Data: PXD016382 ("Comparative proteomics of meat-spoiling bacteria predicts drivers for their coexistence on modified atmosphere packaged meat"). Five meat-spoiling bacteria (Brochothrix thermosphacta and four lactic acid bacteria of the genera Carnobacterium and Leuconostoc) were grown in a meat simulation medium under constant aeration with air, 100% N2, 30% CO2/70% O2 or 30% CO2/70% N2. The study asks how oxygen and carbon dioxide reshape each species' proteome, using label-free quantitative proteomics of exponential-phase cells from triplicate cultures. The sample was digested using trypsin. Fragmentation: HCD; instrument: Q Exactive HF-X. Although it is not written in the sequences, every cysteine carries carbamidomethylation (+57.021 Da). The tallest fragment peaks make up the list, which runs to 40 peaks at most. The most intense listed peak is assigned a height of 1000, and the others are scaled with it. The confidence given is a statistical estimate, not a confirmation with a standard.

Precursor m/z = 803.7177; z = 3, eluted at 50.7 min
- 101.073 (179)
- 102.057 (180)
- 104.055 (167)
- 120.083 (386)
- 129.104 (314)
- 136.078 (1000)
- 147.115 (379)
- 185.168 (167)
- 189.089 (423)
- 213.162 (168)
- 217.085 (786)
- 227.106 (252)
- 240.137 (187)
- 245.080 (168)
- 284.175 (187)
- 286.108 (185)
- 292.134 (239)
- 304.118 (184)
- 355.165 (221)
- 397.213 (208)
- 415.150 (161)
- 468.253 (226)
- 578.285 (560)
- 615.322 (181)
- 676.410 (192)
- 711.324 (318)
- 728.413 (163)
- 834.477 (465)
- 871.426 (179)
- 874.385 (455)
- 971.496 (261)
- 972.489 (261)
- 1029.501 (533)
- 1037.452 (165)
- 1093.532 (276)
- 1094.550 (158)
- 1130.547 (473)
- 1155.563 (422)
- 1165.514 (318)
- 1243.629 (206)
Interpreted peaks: 147.12: y1, 284.18: y2, 871.43: y7, 1029.50: y9, 1130.55: y10, 1243.63: y11, 355.17: b4, 129.10: y1-H2O, 240.14: a3, 101.07: imm(Q), 102.06: imm(E), 104.06: imm(M), 136.08: imm(Y)
Proposed peptide: [Gln->pyro-Glu]-QGVSPEMYYQLTGTTEEDLHK (0.90)
Modified residues: cyclisation to pyroglutamate on the N-terminus
Monoisotopic mass: 2408.0842 Da
Share of listed intensity explained: 35%
Source protein: Trigger factor (tig, A0A4R9CHU2)
Location: 327-347
Order not fixed by the main ion series: Q1-S4, P5-Q10, G13-T14, T15-L19